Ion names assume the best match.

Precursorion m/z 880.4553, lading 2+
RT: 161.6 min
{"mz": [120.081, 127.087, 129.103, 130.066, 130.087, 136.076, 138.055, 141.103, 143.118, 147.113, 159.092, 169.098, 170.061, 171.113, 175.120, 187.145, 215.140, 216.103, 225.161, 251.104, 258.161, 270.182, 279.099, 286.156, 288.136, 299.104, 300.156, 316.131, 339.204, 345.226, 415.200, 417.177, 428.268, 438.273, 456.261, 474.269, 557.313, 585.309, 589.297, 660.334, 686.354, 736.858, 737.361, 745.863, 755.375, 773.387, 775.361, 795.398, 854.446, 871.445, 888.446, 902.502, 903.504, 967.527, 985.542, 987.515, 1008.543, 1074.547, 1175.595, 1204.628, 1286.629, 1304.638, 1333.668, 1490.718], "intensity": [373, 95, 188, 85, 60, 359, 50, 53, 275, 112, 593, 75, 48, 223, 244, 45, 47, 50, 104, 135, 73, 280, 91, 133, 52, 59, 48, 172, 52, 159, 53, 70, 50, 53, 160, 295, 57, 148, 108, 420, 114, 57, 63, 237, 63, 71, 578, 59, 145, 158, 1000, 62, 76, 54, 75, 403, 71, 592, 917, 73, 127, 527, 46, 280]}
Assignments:
175.120 y1+
345.226 y3+
474.269 y4+
589.297 y5+
660.334 y6+
775.361 y7+
888.446 y8+
987.515 y9+
1074.547 y10+
1175.595 y11+
1304.638 y12+
1490.718 y13+
745.863 y13++
795.398 y14++
171.113 b2+
270.182 b3+
456.261 b4+
585.309 b5+
686.354 b6+
773.387 b7+
985.542 b9+
1286.629 b12+
736.858 y13-H2O++
755.375 b7-H2O+
854.446 b8-H2O+
967.527 b9-H2O+
143.118 a2+
428.268 a4+
557.313 a5+
871.445 parent-H2O++
258.161 int(VW-CO)
286.156 int(VW)
288.136 int(WE-CO)
300.156 int(LDA)
316.131 int(WE)
415.200 int(VWE)
417.177 int(WET)
159.092 imm(W)
737.361 y13-H2O++ iso1
Proposed peptide: GLVWETSVLDADEGIR
Conf.: firm
Calculated mass: 1758.8788 Da
Error: +9.8 ppm
Bonds covered: 13 of 15
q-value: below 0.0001
Species: Bombyx mori
Observed mass: 1758.896 Da

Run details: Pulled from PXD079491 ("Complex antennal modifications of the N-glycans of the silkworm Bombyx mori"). Organism: Bombyx mori. Sample details: extract: HILIC glycopeptide enrichment, trypsin in-solution digest. Enzymatic digestion was performed using trypsin. Spectra were acquired by HCD fragmentation; the instrument was Q Exactive HF.